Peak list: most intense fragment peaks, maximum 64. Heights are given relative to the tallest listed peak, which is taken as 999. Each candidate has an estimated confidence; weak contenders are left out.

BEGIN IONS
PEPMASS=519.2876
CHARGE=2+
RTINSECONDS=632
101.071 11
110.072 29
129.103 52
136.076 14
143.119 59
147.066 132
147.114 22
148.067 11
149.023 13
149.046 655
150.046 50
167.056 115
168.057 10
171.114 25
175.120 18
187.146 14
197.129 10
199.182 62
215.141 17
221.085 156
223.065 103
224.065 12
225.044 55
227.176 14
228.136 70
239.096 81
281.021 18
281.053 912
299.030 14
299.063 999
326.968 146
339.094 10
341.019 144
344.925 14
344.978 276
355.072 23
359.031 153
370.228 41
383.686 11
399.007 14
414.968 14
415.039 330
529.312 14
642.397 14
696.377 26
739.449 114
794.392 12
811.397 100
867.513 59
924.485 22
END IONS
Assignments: 136.076: imm. Y; 175.120: y1; 199.182: a2; 227.176: b2; 696.377: y5; 811.397: y6; 924.485: y7
Plausible peptides:
* LIDTYKER	90%
Mods: none
Formula: C46H76N12O15
Calculated monoisotopic mass: 1036.5553 Da
Explained intensity: 5%
Organism: Saccharomyces cerevisiae
Order taken from the database: T4-E7

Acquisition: Sample organism: Saccharomyces cerevisiae. Sample details: material: mitochondria; genotype: fmp40 deletion; method: Orbitrap Exploris 480, DDA positive mode. The digesting enzyme was trypsin. How were the ions fragmented? By HCD.